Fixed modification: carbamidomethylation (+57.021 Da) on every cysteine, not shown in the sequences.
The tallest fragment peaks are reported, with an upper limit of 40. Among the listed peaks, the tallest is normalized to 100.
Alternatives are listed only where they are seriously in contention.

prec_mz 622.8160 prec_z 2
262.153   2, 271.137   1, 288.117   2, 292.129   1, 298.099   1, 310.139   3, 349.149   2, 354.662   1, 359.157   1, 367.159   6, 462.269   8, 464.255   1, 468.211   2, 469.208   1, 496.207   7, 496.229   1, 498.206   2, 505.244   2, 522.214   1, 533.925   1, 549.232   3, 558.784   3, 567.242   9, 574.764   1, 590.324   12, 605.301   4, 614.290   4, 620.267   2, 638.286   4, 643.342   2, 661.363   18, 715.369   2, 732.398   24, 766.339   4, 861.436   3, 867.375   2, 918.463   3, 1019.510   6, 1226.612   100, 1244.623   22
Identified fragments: 262.153 [y2 +SR] | 462.269 [y4 +TV] | 590.324 [y5 +Q] | 661.363 [y6 +A] | 732.398 [y7 +A] | 861.436 [y8 +E] | 918.463 [y9 +G] | 1019.510 [y10 +T] | 558.784 [y11²⁺ +P] | 643.342 [y6-H2O] | 715.369 [y7-NH3] | 310.139 [b3-NH3] | 367.159 [b4-NH3] | 496.207 [b5-NH3] | 567.242 [b6-NH3] | 638.286 [b7-NH3] | 766.339 [b8-NH3] | 867.375 [b9-NH3] | 1244.623 [precursor] | 271.137 [internal AAQ] | 288.117 [internal TGE] | 359.157 [internal TGEA]
ID: QPTGEAAQTVSR
Confidence in the match: 99%
PTMs: none; Molecular formula: C50H85N17O20; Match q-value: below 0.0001; Organism: Caulobacter vibrioides; Observed mass: 1243.617 Da

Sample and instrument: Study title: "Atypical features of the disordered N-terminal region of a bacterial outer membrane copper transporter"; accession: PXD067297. Organism of origin: Caulobacter vibrioides NA1000. Sample details: strain: NA1000; medium: PYE. Digestion: trypsin. The measurements were made on timsTOF Pro.